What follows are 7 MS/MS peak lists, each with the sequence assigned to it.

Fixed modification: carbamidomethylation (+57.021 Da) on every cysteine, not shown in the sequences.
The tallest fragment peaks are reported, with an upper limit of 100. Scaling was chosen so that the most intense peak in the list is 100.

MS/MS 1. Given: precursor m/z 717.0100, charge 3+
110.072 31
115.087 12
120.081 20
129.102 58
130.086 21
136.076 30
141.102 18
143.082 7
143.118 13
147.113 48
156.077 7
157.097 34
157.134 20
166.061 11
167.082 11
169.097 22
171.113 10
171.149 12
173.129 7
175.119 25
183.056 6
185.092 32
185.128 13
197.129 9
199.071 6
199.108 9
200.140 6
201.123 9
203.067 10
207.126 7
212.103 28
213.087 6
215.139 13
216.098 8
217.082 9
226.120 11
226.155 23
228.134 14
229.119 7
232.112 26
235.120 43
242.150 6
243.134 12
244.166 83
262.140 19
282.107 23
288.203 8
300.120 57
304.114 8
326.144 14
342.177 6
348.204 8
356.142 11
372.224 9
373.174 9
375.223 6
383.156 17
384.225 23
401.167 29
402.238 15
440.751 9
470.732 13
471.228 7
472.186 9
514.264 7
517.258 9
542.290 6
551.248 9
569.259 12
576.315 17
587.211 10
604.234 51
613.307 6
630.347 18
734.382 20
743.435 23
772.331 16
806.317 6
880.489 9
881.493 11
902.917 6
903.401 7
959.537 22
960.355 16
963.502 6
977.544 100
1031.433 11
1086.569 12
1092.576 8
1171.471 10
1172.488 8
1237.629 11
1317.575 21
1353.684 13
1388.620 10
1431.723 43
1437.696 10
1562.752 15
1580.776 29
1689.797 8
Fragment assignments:
- 147.113: y1 +K
- 244.166: y2 +P
- 402.238: y4 +GT
- 517.258: y5 +D
- 630.347: y6 +L
- 743.435: y7 +L
- 372.224: y7++
- 880.489: y8 +H
- 440.751: y8++
- 977.544: y9 +P
- 1092.576: y10 +D
- 1580.776: y14
- 185.092: b2 +PS
- 300.120: b3 +D
- 401.167: b4 +T
- 569.259: b6 +PA
- 1172.488: b11
- 902.917: b17++
- 129.102: y1-H2O
- 130.086: y1-NH3
- 226.155: y2-H2O
- 384.225: y4-H2O
- 959.537: y9-H2O
- 1237.629: y11-H2O
- 1562.752: y14-H2O
- 167.082: b2-H2O
- 282.107: b3-H2O
- 383.156: b4-H2O
- 551.248: b6-H2O
- 157.097: a2
- 373.174: a4
- 141.102: int(PA-CO)
- 169.097: int(PA)
- 171.113: int(TP-CO)
- 199.071: int(DT-H2O)
- 199.108: int(TP)
- 201.123: int(LD-CO)
- 203.067: int(SD)
- 207.126: int(PH-CO)
- 212.103: int(PN)
- 213.087: int(DP)
- 217.082: int(DT)
- 229.119: int(LD)
- 235.120: int(PH)
- 304.114: int(SDT)
- 348.204: int(PHL)
- 576.315: int(PHLLD)
- 604.234: int(PNNYD)
- 110.072: H immonium
- 136.076: Y immonium
Possible peptides:
1) PSDTPAPNNYDPHLLDGTPK - 99%
Formula: C94H141N25O33
Calculated monoisotopic mass: 2148.0124 Da
Mass error: -1.9 ppm
Cleavages seen: 14 of 19

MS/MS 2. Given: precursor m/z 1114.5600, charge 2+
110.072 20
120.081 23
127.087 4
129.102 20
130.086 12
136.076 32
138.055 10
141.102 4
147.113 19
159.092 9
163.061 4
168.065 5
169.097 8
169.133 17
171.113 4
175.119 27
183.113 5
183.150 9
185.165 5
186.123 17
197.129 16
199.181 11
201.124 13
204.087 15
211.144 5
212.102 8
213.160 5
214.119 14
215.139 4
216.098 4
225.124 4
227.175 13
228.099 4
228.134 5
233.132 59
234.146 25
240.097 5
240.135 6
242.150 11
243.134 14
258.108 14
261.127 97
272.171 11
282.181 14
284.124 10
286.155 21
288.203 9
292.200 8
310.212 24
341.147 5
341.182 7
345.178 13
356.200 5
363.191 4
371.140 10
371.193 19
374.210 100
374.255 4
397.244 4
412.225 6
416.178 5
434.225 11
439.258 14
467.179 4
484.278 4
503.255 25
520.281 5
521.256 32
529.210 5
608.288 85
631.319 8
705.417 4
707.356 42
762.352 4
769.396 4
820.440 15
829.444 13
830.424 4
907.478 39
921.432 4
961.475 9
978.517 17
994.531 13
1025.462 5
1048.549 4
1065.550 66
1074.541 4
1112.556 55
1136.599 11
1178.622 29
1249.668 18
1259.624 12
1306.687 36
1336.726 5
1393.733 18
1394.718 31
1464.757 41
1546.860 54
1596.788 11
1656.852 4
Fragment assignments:
- 147.113: y1 +K
- 234.146: y2 +S
- 363.191: y3 +E
- 434.225: y4 +A
- 521.256: y5 +S
- 608.288: y6 +S
- 707.356: y7 +V
- 820.440: y8 +L
- 907.478: y9 +S
- 978.517: y10 +A
- 1065.550: y11 +S
- 1178.622: y12 +L
- 1249.668: y13 +A
- 1306.687: y14 +G
- 1393.733: y15 +S
- 1464.757: y16 +A
- 261.127: b2 +M[+15.9949]L
- 374.210: b3 +L
- 503.255: b4 +E
- 631.319: b5 +Q
- 762.352: b6 +M
- 129.102: y1-H2O
- 130.086: y1-NH3
- 345.178: y3-H2O
- 961.475: y10-NH3
- 197.129: b2-CH4SO
- 310.212: b3-CH4SO
- 356.200: b3-H2O
- 439.258: b4-CH4SO
- 769.396: b7-CH4SO
- 233.132: a2
- 183.113: int(LS-H2O)
- 185.165: int(LV-CO)
- 199.181: int(LL-CO)
- 201.124: int(LS)
- 213.160: int(LV)
- 215.139: int(LE-CO)
- 216.098: int(ASG)
- 225.124: int(LE-H2O)
- 227.175: int(LL)
- 240.097: int(EQ-H2O)
- 242.150: int(GAL)
- 243.134: int(LE)
- 258.108: int(EQ)
- 371.193: int(LEQ)
- 484.278: int(LLEQ)
Possible peptides:
1) M[+15.9949]LLEQMASGALSASLVSSAESK via the M+2 peak - 99%
Formula: C92H160N24O35S2
Calculated monoisotopic mass: 2225.0919 Da
Cleavages seen: 20 of 21

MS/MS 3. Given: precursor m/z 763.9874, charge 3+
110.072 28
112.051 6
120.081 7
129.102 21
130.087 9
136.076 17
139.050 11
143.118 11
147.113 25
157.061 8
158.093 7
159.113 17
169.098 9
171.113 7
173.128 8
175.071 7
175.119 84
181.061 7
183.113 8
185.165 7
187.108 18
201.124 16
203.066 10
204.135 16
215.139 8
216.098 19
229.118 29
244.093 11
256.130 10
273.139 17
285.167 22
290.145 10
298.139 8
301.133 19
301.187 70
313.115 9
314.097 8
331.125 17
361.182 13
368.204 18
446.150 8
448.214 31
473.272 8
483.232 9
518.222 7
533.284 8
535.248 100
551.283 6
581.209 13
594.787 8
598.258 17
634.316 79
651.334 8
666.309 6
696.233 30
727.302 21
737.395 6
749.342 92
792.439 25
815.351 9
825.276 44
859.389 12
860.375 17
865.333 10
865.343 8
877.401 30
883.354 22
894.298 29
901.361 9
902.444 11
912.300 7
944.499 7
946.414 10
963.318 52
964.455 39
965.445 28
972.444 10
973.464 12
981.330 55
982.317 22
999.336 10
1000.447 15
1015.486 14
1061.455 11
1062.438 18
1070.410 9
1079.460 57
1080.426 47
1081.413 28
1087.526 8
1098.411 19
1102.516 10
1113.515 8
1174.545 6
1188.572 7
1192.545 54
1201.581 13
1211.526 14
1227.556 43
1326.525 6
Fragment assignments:
- 175.119: y1 +R
- 290.145: y2 +D
- 361.182: y3 +A
- 448.214: y4 +S
- 535.248: y5 +S
- 634.316: y6 +V
- 749.342: y7 +D
- 877.401: y8 +Q
- 1079.460: y10 +DS
- 1192.545: y11 +L
- 285.167: b2 +RQ
- 581.209: b4 +T[+79.9663]D
- 696.233: b5 +D
- 825.276: b6 +E
- 912.300: b7 +S
- 999.336: b8 +S
- 1098.411: b9 +V
- 1326.525: b11 +LD
- 158.093: y1-NH3
- 216.098: y4-NH3++
- 518.222: y5-NH3
- 859.389: y8-H2O
- 860.375: y8-NH3
- 946.414: y9-H2O
- 1061.455: y10-H2O
- 1062.438: y10-NH3
- 1174.545: y11-H2O
- 368.204: b3-H3PO4
- 483.232: b4-H3PO4
- 598.258: b5-H3PO4
- 727.302: b6-H3PO4
- 894.298: b7-H2O
- 901.361: b8-H3PO4
- 981.330: b8-H2O
- 982.317: b8-NH3
- 1113.515: b10-H3PO4
- 1070.410: a9
- 157.061: int(SS-H2O)
- 159.113: int(SV-CO)
- 169.098: int(SV-H2O)
- 175.071: int(SS)
- 187.108: int(SV)
- 201.124: int(LD-CO)
- 203.066: int(DS)
- 229.118: int(LD)
- 244.093: int(QD)
- 313.115: int(DSQ-H2O)
- 331.125: int(DSQ)
- 446.150: int(DSQD)
Possible peptides:
1) RQT[+79.9663]DDESSVLDSQDVSSADR - 98%
Formula: C85H141N28O44P
Calculated monoisotopic mass: 2288.9394 Da
Mass error: +0.4 ppm
Cleavages seen: 17 of 19

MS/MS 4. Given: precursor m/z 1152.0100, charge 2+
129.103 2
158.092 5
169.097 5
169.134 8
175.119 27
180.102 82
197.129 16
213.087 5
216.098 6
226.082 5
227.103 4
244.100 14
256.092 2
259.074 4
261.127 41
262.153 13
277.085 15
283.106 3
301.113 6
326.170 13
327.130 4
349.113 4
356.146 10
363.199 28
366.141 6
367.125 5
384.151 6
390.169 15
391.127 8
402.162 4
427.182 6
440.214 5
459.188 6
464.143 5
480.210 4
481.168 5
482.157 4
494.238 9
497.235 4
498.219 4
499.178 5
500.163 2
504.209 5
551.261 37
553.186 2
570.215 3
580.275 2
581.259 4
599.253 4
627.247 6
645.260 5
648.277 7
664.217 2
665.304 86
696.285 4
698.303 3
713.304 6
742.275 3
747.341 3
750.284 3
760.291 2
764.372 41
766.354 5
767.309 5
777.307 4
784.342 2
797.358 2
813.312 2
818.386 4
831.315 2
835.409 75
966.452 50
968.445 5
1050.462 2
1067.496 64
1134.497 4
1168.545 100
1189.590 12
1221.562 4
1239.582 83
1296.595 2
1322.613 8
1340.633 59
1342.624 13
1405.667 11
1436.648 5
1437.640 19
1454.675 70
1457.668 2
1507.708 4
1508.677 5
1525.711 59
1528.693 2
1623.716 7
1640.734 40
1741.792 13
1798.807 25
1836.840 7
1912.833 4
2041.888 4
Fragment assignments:
- 175.119: y1 +R
- 262.153: y2 +S
- 363.199: y3 +T
- 494.238: y4 +M
- 551.261: y5 +G
- 665.304: y6 +N
- 764.372: y7 +V
- 835.409: y8 +A
- 966.452: y9 +M
- 1067.496: y10 +T
- 1168.545: y11 +T
- 1239.582: y12 +A
- 1340.633: y13 +T
- 1454.675: y14 +N
- 1525.711: y15 +A
- 1640.734: y16 +D
- 1741.792: y17 +T
- 1798.807: y18 +G
- 1912.833: y19 +N
- 2041.888: y20 +E
- 261.127: b2 +LM[+15.9949]
- 390.169: b3 +E
- 504.209: b4 +N
- 777.307: b7 +GTD
- 158.092: y1-NH3
- 648.277: y6-NH3
- 747.341: y7-NH3
- 818.386: y8-NH3
- 1050.462: y10-NH3
- 1221.562: y12-H2O
- 1322.613: y13-H2O
- 1437.640: y14-NH3
- 1507.708: y15-H2O
- 1508.677: y15-NH3
- 1623.716: y16-NH3
- 197.129: b2-CH4SO
- 326.170: b3-CH4SO
- 440.214: b4-CH4SO
- 497.235: b5-CH4SO
- 645.260: b6-NH3
- 784.342: b8-CH4SO
- 831.315: b8-NH3
- 216.098: int(NT)
- 259.074: int(M[+15.9949]E-H2O)
- 277.085: int(M[+15.9949]E)
- 283.106: int(ENG-H2O)
- 301.113: int(ENG)
- 391.127: int(M[+15.9949]EN)
- 402.162: int(ENGT)
Possible peptides:
1) LM[+15.9949]ENGTDANTATTMAVNGMTSR via the M+1 peak - 99%
Formula: C89H152N28O37S3
Calculated monoisotopic mass: 2301.0035 Da
Cleavages seen: 20 of 21

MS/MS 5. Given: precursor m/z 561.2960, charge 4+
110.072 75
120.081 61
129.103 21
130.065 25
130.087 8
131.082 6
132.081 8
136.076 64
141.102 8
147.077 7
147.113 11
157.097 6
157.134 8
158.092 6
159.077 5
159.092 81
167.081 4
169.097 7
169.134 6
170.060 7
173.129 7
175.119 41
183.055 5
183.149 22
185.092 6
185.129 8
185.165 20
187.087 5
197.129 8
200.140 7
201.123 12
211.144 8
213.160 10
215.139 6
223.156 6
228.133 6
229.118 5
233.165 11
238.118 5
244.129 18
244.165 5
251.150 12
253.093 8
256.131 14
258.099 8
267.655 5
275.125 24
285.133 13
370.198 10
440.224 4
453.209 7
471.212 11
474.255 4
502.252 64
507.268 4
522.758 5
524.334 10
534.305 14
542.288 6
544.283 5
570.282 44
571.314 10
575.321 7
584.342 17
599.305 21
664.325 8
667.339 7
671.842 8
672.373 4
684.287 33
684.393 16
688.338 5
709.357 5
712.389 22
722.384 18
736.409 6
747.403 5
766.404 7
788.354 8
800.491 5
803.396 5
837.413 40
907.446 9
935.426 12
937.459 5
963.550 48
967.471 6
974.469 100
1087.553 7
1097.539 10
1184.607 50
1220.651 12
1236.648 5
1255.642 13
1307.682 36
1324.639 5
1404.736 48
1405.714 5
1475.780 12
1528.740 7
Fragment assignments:
- 175.119: y1 +R
- 524.334: y4 +LVH
- 736.409: y6 +PD
- 963.550: y8 +AR
- 1220.651: y11 +AAD
- 1307.682: y12 +S
- 1404.736: y13 +P
- 1475.780: y14 +A
- 285.133: b2 +HF
- 471.212: b3 +W
- 570.282: b4 +V
- 667.339: b5 +P
- 766.404: b6 +V
- 158.092: y1-NH3
- 453.209: b3-H2O
- 542.288: a4
- 238.118: int(APS-H2O)
- 256.131: int(APS)
- 440.224: int(DARP)
- 110.072: H immonium
- 120.081: F immonium
- 159.092: W immonium
Possible peptides:
1) HFWVPVAPSAADARPDLVHR via the M+1 peak - 99%
Formula: C103H153N31O26
Calculated monoisotopic mass: 2240.1603 Da
Cleavages seen: 12 of 19

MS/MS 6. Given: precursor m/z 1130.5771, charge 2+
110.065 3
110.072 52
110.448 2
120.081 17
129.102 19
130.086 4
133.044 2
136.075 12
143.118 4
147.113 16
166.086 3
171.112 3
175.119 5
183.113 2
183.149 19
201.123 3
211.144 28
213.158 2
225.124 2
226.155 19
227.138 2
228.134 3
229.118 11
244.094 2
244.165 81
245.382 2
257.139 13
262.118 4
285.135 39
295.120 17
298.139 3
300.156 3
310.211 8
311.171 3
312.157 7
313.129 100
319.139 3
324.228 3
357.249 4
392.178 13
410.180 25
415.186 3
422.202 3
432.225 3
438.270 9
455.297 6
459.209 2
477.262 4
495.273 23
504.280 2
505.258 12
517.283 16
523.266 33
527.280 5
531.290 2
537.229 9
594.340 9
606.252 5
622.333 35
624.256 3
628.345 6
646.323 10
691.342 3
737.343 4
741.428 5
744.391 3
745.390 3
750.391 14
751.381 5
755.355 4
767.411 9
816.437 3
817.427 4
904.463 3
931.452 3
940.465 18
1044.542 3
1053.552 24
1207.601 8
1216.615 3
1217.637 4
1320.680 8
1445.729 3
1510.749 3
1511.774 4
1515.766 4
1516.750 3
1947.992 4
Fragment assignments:
- 147.113: y1 +K
- 244.165: y2 +P
- 357.249: y3 +L
- 517.283: y4 +C
- 646.323: y5 +E
- 745.390: y6 +V
- 816.437: y7 +A
- 931.452: y8 +D
- 1044.542: y9 +L
- 1207.601: y10 +Y
- 1320.680: y11 +L
- 285.135: b2 +FH
- 495.273: b4 +PI
- 594.340: b5 +V
- 940.465: b7 +QW[+31.9898]
- 1053.552: b8 +L
- 1216.615: b9 +Y
- 1515.766: b12 +LDA
- 129.102: y1-H2O
- 130.086: y1-NH3
- 226.155: y2-H2O
- 227.138: y2-NH3
- 477.262: b4-H2O
- 257.139: a2
- 143.118: int(AV-CO)
- 171.112: int(AV)
- 183.149: int(PI-CO)
- 201.123: int(LD-CO)
- 211.144: int(PI)
- 213.158: int(IV)
- 228.134: int(VQ)
- 229.118: int(LD)
- 300.156: int(LDA)
- 310.211: int(PIV)
- 392.178: int(YLD)
- 415.186: int(DAVE)
- 438.270: int(PIVQ)
- 110.072: H immonium
- 120.081: F immonium
- 133.044: C(cam) immonium
- 136.075: Y immonium
Possible peptides:
1) FHPIVQW[+31.9898]LYLDAVECLPK - 90%
Formula: C107H158N24O28S
Calculated monoisotopic mass: 2259.1398 Da
Mass error: -0.1 ppm
Cleavages seen: 14 of 17
From protein: E1 ubiquitin-activating enzyme (LOC118269427, A0A2H1X2R9)
Species: Spodoptera frugiperda

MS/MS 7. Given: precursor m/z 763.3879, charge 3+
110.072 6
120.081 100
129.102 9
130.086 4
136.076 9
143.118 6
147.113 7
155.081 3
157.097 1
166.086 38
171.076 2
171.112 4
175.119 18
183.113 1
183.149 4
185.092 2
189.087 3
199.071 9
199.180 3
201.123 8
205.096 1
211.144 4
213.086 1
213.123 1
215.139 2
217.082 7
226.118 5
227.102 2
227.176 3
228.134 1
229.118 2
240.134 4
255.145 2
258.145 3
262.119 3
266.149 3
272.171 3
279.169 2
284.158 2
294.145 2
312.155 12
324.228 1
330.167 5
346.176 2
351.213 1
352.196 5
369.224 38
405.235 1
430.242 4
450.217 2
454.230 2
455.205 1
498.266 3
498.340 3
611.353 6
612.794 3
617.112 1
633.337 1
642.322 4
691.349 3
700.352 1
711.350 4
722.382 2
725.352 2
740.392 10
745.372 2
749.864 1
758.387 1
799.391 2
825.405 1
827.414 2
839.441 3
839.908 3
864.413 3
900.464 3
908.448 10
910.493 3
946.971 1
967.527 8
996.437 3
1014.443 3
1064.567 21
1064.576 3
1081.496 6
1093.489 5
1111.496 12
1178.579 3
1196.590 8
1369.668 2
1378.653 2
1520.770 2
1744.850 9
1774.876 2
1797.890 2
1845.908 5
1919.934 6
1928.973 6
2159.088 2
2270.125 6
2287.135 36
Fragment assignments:
- 175.119: y1 +R
- 272.171: y2 +P
- 369.224: y3 +P
- 498.266: y4 +E
- 611.353: y5 +I
- 740.392: y6 +E
- 910.493: y8 +AV
- 967.527: y9 +G
- 1064.576: y10 +P
- 1774.876: y16
- 1845.908: y17 +A
- 2159.088: y20 +SLI
- 217.082: b2 +ES
- 330.167: b3 +L
- 1014.443: b9
- 1111.496: b10 +P
- 1378.653: b13 +LPG
- 1919.934: b18
- 255.145: y2-NH3
- 351.213: y3-H2O
- 352.196: y3-NH3
- 722.382: y6-H2O
- 199.071: b2-H2O
- 312.155: b3-H2O
- 996.437: b9-H2O
- 1093.489: b10-H2O
- 189.087: a2
- 143.118: int(AV-CO)
- 155.081: int(PG)
- 157.097: int(SP-CO)
- 171.112: int(AV)
- 183.113: int(SL-H2O)
- 183.149: int(PL-CO)
- 185.092: int(SP)
- 199.180: int(LI-CO)
- 201.123: int(SL)
- 211.144: int(PL)
- 226.118: int(PGA)
- 227.102: int(EP)
- 227.176: int(LI)
- 228.134: int(GAV)
- 229.118: int(VE)
- 454.230: int(PGAVE)
- 120.081: F immonium
Possible peptides:
1) ESLIAFVESPLPGAVEIEPPR with a calcium ion in place of two protons (+37.947 Da); the site is not settled - 90%
From protein: Probable 26S proteasome non-ATPase regulatory subunit 3 (LOC118273449, A0A2H1X096)
Species: Spodoptera frugiperda

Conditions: The study covers Spodoptera frugiperda and Trichoplusia ni. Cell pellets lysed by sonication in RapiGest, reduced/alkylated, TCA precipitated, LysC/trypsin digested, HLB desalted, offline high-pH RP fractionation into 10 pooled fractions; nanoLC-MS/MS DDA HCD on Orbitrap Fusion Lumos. The enzyme used for digestion was trypsin. Where isotope peaks gave a fragment's charge, it was converted to its singly charged m/z.